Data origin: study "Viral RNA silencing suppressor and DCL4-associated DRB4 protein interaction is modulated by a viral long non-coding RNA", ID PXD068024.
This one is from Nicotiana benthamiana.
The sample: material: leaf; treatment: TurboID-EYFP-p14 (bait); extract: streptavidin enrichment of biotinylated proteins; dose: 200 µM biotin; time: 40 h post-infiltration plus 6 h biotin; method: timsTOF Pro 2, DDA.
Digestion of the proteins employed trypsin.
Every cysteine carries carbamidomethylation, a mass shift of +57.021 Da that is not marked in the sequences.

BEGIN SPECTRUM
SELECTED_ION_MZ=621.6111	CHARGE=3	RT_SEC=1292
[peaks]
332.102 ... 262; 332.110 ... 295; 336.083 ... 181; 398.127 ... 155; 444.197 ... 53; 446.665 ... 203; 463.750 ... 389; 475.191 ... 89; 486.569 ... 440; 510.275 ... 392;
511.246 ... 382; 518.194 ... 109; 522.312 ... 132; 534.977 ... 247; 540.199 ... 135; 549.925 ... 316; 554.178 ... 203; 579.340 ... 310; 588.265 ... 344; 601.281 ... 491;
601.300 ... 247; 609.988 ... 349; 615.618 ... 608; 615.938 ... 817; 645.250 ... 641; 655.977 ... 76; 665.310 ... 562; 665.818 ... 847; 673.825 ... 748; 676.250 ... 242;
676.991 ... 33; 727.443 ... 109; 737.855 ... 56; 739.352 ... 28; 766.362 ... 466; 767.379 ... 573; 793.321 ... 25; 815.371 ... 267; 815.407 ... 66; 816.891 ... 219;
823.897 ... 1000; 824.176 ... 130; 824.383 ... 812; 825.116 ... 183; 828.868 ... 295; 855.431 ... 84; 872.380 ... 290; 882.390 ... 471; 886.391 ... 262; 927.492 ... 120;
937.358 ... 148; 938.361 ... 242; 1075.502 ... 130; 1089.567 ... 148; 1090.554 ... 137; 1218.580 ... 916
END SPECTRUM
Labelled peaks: 522.31 y4 | 579.34 y5 | 855.43 y7 | 463.75 y8^2 | 1089.57 y9 | 1218.58 y10 | 673.83 y11^2 | 737.86 y12^2 | 766.36 y13^2 | 511.25 y13^3 | 823.90 y14^2 | 332.11 b3 | 645.25 b6 | 937.36 b8 | 601.28 y10-NH3^2 | 665.31 y11-NH3^2 | 815.37 y14-NH3^2 | 872.38 y15-H2O^2 | 615.62 prec-H2O^3 | 615.94 prec-NH3^3 | 665.82 y11-NH3^2+i
Peptide matches: {"TDDGQQEYAEFGHLPR": "confident"}
Calculated monoisotopic mass: 1861.8231 Da
Intensity explained: 55%
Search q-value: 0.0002